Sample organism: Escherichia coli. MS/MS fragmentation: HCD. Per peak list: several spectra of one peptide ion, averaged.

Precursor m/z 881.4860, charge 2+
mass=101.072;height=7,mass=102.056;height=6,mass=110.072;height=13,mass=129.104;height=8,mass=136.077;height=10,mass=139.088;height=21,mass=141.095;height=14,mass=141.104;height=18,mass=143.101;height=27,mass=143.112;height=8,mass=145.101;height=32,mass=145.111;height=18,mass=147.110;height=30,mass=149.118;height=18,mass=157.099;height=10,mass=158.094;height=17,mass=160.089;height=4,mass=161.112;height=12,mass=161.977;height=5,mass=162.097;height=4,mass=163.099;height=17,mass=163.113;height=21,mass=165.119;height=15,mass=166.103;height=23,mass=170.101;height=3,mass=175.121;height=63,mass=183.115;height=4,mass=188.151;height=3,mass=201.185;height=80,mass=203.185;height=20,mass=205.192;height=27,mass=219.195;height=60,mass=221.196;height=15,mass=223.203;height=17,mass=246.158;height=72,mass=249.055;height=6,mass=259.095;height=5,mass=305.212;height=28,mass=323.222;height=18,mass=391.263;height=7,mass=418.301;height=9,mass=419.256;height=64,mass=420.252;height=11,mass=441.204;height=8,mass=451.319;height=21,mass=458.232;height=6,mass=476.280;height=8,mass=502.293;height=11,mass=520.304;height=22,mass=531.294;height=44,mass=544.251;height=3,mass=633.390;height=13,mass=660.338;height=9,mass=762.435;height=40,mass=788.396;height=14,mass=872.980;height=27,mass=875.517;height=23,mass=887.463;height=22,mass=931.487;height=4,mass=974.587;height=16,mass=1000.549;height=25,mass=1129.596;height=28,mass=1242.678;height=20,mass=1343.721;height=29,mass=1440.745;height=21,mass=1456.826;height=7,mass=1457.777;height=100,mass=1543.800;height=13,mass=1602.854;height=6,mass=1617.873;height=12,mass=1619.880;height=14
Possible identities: {"(itraq8)-NTLEIVQEGVEAR": "99%"}
PTMs: an iTRAQ 8-plex tag on the N-terminus; Elemental formula: C68[13C]7H128N21[15N]O26; Intensity explained: 43%; Source protein: Nitrite reductase (NADH) large subunit (nirB, P08201); Residues: 209-221; Organism: Escherichia coli; Order not shown by the fragments: G9-E11
Peak annotations: 101.072 = Q immonium, 102.056 = E immonium, 158.094 = y1-NH3, 175.121 = y1, 246.158 = y2, 305.212 = whole tag, 391.263 = a1, 419.256 = b1, 420.252 = b1 M+1, 502.293 = b2-H2O, 520.304 = b2, 531.294 = y5, 633.390 = b3, 660.338 = y6, 762.435 = b4, 788.396 = y7, 872.980 = precursor-NH3²⁺, 875.517 = b5, 887.463 = y8, 974.587 = b6, 1000.549 = y9, 1129.596 = y10, 1242.678 = y11, 1343.721 = y12